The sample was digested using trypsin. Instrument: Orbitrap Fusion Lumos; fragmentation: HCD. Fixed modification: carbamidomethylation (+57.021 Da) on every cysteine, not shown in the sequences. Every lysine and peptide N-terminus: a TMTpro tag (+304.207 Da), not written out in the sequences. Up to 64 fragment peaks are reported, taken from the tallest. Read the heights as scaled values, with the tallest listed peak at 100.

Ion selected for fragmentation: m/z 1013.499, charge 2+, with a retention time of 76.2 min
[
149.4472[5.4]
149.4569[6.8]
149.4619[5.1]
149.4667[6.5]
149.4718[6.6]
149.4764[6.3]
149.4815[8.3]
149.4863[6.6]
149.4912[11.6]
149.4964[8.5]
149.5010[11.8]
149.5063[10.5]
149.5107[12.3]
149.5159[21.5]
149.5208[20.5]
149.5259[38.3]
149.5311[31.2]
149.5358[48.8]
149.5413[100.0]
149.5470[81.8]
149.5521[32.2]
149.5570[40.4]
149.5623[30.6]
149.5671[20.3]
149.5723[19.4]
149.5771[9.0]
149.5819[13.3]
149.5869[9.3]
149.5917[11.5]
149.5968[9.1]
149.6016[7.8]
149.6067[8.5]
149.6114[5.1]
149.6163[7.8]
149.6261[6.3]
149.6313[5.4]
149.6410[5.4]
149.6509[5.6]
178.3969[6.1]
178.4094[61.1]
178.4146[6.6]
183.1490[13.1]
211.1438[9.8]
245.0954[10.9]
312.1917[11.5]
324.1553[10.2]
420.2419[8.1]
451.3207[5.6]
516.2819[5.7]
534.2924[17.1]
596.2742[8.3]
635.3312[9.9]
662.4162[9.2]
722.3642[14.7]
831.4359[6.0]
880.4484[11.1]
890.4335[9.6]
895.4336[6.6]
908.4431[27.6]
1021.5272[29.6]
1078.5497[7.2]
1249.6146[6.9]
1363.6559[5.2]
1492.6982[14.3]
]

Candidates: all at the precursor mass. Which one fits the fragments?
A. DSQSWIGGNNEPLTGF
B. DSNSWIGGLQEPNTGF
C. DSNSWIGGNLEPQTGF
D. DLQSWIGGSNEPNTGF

Option: A; peptide: DSQSWIGGNNEPLTGF.

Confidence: very strong
Marked peaks: 324.1553 y3; 534.2924 y5; 420.2419 b1; 635.3312 b3; 722.3642 b4; 908.4431 b5; 1021.5272 b6; 1078.5497 b7; 1249.6146 b9; 1363.6559 b10; 1492.6982 b11; 516.2819 y5-H2O; 890.4335 b5-H2O; 880.4484 a5